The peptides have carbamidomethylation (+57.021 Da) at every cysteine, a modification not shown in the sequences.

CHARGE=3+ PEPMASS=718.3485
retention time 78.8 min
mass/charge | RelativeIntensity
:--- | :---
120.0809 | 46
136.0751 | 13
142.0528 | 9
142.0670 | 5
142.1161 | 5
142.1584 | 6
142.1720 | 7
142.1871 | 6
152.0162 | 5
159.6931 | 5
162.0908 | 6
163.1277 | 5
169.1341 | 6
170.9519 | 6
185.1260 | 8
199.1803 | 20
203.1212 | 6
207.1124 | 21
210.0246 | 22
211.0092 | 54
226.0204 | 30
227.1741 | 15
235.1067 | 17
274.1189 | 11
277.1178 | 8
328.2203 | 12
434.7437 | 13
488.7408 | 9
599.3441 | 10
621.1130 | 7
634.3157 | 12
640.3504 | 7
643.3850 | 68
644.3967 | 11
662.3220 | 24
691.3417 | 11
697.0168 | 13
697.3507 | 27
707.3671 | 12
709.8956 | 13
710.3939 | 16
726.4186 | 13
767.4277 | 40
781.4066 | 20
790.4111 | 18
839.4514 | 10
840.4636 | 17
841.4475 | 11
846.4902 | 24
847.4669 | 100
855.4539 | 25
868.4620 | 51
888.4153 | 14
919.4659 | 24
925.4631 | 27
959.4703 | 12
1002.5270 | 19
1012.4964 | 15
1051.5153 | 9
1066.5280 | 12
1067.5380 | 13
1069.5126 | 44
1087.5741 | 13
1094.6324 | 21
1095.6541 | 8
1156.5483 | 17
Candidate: EK[+8.0142]DR[+10.0083]DPEAQFEM[+15.9949]PYVVR[+10.0083] [firm, 99%]
Precursor error: -0.8 ppm | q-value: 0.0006 | Source protein: Protein arginine N-methyltransferase 5 (PRMT5, O14744) | Position in protein: 489-505
Fragment assignments: 120.0809 imm F, 136.0751 imm Y, 185.1260 y1, 643.3850 y5, 662.3220 b5, 697.0168 parent-CH4SO+++, 697.3507 parent-CH4SO+++ isotope, 726.4186 y6-CH4SO, 790.4111 y6, 855.4539 y7-CH4SO, 888.4153 b7, 919.4659 y7, 959.4703 b8, 1002.5270 y8-CH4SO, 1012.4964 y16++, 1066.5280 y8, 1067.5380 y8 isotope, 1069.5126 b9-H2O

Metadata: The biological source of the sample is Homo sapiens. The study captures proteins bound to CGG repeat RNA inside cells to find regulators of repeat-associated non-AUG (RAN) translation in FXTAS. HEK293T cells were SILAC-labelled, with light cells expressing a PP7-tagged AUG-nLuc control RNA, medium cells a CGG100 repeat RNA and heavy cells a GGGGCC70 repeat RNA. Tagged RNAs were pulled down via FLAG-tagged PP7 coat protein under basal conditions or after thapsigargin-induced stress, in two independent experiments. Recorded for this sample: strain: HEK293T; material: cells; extract: FLAG pull-down of PP7-tagged RNA. For digestion, trypsin was used. Fragment spectra were generated by HCD and measured on Orbitrap Fusion.